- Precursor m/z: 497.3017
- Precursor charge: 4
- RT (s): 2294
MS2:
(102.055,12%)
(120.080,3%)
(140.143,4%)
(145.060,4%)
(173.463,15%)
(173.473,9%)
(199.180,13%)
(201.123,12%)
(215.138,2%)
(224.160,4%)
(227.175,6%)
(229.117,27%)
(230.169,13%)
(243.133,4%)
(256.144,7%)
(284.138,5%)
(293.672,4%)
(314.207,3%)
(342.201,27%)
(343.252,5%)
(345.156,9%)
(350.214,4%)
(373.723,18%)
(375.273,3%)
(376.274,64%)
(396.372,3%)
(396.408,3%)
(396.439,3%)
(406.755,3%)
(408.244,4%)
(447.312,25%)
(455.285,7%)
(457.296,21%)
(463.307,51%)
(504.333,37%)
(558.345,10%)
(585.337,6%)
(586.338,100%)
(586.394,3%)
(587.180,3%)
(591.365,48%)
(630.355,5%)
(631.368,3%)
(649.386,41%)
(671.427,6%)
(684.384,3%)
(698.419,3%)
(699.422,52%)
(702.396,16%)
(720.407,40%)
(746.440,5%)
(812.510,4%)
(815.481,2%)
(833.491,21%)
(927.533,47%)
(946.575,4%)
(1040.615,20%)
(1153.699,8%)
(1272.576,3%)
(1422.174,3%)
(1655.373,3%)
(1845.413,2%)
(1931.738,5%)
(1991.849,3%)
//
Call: (+229.16)-LNELIDIIIESGAK(+229.16)
Est. probability: 99%
Molecular formula: C84[13C]8H158N18[15N]2O27
Precursor mass error: -1.9 ppm
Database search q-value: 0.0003
Protein match: 2-nitropropane dioxygenase-like protein (CTHT_0038630, G0S8M6)
Position in protein: 100-113
Taxon: Chaetomium thermophilum
Precursor neutral mass: 1985.178 Da
Residues the ladder does not order: none
Fragment ions:
imm(E)	102.06
internal SG	145.06
internal LI-CO	199.18
internal ID-CO	201.12
internal EL-CO	215.14
y2²⁺	224.16
internal LI	227.18
internal ID	229.12
whole tag	230.17
internal EL	243.13
internal LID	342.20
b1	343.25
y1	376.27
y6-H2O²⁺	408.24
y2	447.31
internal LIDI	455.29
b2	457.30
y3	504.33
a3	558.35
b3	586.34
y4	591.37
a4	671.43
b4	699.42
y5-H2O	702.40
y5	720.41
b5	812.51
y6-H2O	815.48
y6	833.49
b6	927.53
y7	946.58
b7	1040.62
b8	1153.70

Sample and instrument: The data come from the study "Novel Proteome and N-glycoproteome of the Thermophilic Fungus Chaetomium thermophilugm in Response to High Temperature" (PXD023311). The origin of the sample is Thermochaetoides thermophila. Sample details: strain: CGMCC 3.17990; material: mycelium; medium: CCM medium; time: 3 days growth; temperature: 30, 50 and 55 °C mixed in one TMT set; fraction: 13. Protein cleavage by trypsin. The fragmentation method was HCD, and the measurements were made on Q Exactive Plus.